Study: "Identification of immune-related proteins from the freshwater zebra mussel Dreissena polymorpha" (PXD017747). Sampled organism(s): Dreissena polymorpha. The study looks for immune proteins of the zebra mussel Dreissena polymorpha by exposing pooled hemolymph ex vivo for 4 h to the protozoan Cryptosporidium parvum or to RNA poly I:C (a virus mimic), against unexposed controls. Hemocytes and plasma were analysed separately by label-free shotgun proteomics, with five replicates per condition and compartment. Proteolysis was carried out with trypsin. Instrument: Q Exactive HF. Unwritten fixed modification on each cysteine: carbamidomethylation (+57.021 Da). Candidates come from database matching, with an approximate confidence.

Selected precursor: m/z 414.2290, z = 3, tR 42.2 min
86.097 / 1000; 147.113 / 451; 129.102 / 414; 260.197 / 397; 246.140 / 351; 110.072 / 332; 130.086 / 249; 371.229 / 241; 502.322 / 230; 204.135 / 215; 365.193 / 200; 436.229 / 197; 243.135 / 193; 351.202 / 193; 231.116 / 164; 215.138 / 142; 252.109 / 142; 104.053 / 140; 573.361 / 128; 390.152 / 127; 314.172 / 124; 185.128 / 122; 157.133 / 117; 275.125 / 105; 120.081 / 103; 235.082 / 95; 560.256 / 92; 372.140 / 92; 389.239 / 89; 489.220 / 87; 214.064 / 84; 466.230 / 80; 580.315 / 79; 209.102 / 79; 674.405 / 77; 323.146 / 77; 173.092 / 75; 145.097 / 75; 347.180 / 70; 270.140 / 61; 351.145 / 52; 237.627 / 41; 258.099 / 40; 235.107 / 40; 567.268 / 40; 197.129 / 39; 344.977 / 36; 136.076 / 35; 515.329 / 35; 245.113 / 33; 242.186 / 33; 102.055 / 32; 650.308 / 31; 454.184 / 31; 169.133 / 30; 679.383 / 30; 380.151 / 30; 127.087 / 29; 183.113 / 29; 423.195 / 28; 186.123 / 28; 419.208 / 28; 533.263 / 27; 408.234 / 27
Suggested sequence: LNHAMTALEIK
ID confidence: very high
Theoretical neutral mass: 1239.6645 Da; Precursor error: +0.5 ppm; Matched intensity: 69%; Bond coverage: 8 of 10; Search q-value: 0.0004; Measured neutral mass: 1239.665 Da
Marked peaks:
147.113 → y1
260.197 → y2
389.239 → y3
502.322 → y4
573.361 → y5
674.405 → y6
365.193 → b3
436.229 → b4
567.268 → b5
129.102 → y1-18
130.086 → y1-17
242.186 → y2-18
371.229 → y3-18
347.180 → b3-18
419.208 → b4-17
650.308 → b6-18
408.234 → a4
145.097 → TA-28 internal
157.133 → AL-28 internal
173.092 → TA internal
185.128 → AL internal
209.102 → HA internal
215.138 → LE-28 internal
243.135 → LE internal
252.109 → NH internal
314.172 → ALE internal
323.146 → NHA internal
454.184 → NHAM internal
86.097 → L/I immonium
102.055 → E immonium
104.053 → M immonium
110.072 → H immonium
Further peaks fit a co-eluting peptide: HHDVAVLDFGK, 3+, precursor 413.22. Ions: y2 204.135, b2 275.125, y3 351.202, b3 390.152, y4 466.230, b4 489.220, b5 560.256